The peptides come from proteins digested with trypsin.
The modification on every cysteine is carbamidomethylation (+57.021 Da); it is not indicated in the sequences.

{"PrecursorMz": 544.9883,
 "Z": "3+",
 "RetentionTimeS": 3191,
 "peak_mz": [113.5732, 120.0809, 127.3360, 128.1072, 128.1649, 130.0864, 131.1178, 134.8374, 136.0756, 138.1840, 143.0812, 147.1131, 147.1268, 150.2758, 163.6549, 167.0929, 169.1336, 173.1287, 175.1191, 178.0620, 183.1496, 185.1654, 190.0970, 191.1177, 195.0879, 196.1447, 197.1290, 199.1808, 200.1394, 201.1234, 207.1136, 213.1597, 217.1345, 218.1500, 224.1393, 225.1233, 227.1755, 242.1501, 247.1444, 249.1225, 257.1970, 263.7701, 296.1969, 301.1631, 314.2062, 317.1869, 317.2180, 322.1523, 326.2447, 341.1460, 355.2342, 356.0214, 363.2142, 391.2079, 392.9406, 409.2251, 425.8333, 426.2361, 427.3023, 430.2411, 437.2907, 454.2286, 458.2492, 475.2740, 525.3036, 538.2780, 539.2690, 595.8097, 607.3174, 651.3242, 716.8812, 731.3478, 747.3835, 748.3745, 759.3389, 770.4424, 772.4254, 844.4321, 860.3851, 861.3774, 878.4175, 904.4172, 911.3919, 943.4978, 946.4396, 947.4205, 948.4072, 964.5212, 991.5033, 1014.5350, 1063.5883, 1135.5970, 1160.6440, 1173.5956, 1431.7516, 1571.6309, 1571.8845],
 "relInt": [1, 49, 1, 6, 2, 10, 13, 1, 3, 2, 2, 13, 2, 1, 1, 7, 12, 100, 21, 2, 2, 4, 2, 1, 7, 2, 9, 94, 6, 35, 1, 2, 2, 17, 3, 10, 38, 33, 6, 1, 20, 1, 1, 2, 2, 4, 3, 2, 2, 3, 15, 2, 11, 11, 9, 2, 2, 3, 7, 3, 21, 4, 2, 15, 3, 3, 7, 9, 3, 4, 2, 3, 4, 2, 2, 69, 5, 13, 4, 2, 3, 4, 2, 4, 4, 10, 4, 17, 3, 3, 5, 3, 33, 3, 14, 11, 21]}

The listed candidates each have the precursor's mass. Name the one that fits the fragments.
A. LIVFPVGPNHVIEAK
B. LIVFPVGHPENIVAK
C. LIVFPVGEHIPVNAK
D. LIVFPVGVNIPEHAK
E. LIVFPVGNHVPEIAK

B

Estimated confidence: 99%
Identified fragments: 120.0809 [imm F], 130.0864 [y1-NH3+], 147.1131 [y1+], 167.0929 [int(GH-CO)], 169.1336 [int(PV-CO)], 185.1654 [int(IV-CO)], 195.0879 [int(GH)], 197.1290 [int(PV)], 199.1808 [a2+], 200.1394 [y2-H2O+], 201.1234 [y2-NH3+], 213.1597 [int(IV)], 218.1500 [y2+], 227.1755 [b2+], 247.1444 [int(VF)], 317.2180 [y3+], 326.2447 [b3+], 341.1460 [int(PEN)], 391.2079 [int(PVGH)], 454.2286 [int(PENI)], 770.4424 [y7+], 964.5212 [y9+], 1063.5883 [y10+], 1160.6440 [y11+]